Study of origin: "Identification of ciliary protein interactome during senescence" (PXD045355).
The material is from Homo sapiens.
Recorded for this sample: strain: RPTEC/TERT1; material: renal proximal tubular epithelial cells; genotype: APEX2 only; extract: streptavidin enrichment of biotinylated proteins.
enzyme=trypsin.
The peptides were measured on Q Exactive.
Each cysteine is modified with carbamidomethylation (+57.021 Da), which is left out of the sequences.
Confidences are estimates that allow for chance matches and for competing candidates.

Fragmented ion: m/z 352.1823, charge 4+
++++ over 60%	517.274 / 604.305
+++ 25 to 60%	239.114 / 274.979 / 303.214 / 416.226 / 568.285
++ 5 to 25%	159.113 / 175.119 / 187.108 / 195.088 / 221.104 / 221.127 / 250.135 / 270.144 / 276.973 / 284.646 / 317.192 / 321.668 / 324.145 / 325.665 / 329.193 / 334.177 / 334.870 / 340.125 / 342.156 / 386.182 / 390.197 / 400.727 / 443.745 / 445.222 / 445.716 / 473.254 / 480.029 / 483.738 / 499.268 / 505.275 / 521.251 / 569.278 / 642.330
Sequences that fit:
1) HTFLQHHSDKR (firm, 99%)
Modifications: none
Monoisotopic mass: 1404.7011 Da
Precursor error: -0.7 ppm
Share of listed intensity explained: 32%
Bond coverage: 8 of 10
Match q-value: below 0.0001
Source protein: Platelet-derived growth factor receptor beta (PDGFRB, P09619)
Position in protein: 698-708
Organism: Homo sapiens
Residues the ladder does not order: H1-T2, S8-D9
Peak identities:
y1 175.119
b2-H2O 221.104
b2 239.114
b4²⁺ 250.135
y2 303.214
y5²⁺ 321.668
internal-HSD 340.125
b3 386.182
y6²⁺ 390.197
y7-H2O²⁺ 445.222
y7-NH3²⁺ 445.716
b4 499.268
y4 505.275
y5 642.330